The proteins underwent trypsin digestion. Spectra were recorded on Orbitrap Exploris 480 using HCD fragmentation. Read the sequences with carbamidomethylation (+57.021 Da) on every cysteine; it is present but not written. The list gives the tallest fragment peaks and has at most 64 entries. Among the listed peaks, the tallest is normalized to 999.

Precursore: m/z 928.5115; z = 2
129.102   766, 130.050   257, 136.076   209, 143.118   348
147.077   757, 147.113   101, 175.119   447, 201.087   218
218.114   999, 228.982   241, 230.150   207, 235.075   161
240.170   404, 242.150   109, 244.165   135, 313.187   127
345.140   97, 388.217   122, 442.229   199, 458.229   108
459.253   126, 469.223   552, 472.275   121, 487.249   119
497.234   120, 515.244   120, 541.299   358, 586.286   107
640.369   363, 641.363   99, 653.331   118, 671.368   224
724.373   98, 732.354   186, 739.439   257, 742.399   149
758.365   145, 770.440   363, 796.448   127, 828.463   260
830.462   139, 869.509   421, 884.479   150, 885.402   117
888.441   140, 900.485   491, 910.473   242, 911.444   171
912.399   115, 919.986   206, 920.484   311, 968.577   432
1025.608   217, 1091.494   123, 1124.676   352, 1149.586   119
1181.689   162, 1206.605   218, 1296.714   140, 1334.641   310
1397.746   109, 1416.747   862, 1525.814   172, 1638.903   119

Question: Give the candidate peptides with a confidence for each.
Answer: TKPGSTVVVVGVGN[+0.9840]TAGIAQ - very strong, 98%

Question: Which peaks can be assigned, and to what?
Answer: 147.077 y_1 | 218.114 y_2 | 388.217 y_4 | 459.253 y_5 | 732.354 y_8 | 888.441 y_10 | 230.150 b_2 | 671.368 b_7 | 770.440 b_8 | 869.509 b_9 | 968.577 b_10 | 1025.608 b_11 | 1124.676 b_12 | 1181.689 b_13 | 1296.714 b_14 | 1397.746 b_15 | 1525.814 b_17 | 1638.903 b_18 | 130.050 y_1-NH3 | 201.087 y_2-NH3 | 313.187 y_3-H2O | 442.229 y_5-NH3 | 919.986 parent-NH3++ | 242.150 internal AGI | 345.140 internal GN[+0.9840]TA | 541.299 internal PGSTVV | 920.484 parent-NH3++ isotope

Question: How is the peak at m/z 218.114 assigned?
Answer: m/z 218.114 is due to y_2, that is, the last 2 residues (AQ), charge 1+.

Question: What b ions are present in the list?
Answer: b2, b7, b8, b9, b10, b11, b12, b13, b14, b15, b17 and b18.

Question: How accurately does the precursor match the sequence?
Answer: theoretical_mz=928.5098; error=+1.8 ppm.

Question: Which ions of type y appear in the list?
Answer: y1, y2, y4, y5, y8 and y10.